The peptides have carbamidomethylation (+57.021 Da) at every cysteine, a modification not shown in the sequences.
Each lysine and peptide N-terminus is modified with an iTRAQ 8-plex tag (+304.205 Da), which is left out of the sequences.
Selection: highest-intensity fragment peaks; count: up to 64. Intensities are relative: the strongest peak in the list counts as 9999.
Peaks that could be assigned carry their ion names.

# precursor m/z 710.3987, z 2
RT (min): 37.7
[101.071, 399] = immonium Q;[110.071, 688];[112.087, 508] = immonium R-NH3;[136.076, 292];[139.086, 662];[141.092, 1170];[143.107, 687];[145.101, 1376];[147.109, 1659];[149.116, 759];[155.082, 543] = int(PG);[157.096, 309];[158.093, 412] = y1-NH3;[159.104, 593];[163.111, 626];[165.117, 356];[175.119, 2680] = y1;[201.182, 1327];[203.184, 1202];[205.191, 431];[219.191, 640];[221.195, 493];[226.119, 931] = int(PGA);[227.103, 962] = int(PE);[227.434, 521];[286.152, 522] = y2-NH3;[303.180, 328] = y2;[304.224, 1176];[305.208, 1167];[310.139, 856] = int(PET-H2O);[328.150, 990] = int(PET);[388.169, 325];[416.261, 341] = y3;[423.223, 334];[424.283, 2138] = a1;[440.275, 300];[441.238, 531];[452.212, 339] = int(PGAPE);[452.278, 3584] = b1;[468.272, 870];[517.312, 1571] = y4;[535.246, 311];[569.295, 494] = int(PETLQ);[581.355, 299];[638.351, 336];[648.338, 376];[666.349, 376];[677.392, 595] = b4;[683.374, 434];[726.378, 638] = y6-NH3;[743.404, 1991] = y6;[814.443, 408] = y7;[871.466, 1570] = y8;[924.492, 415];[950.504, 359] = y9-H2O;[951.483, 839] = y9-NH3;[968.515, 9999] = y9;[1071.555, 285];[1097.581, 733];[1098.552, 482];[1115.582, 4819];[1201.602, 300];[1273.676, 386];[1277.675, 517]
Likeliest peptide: FPGAPETLQR (confidence 99%)
Modified residues: only the fixed ones
Calculated mass: 1418.7825 Da
Error: +0.3 ppm
Explained intensity: 54%
Cleavages seen: 8 of 9
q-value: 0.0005
From protein: Probable threonine--tRNA ligase, cytoplasmic (TARS2, A0A8C2NA61)
Residues: 266-275
Organism: Capra hircus
Neutral mass: 1418.783 Da
Residues the ladder does not order: P5-E6

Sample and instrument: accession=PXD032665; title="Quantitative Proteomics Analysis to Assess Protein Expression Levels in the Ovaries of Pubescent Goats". In terms of species, the sample is from Capra hircus. The proteins had been digested by trypsin. The mass spectrometer was Q Exactive HF.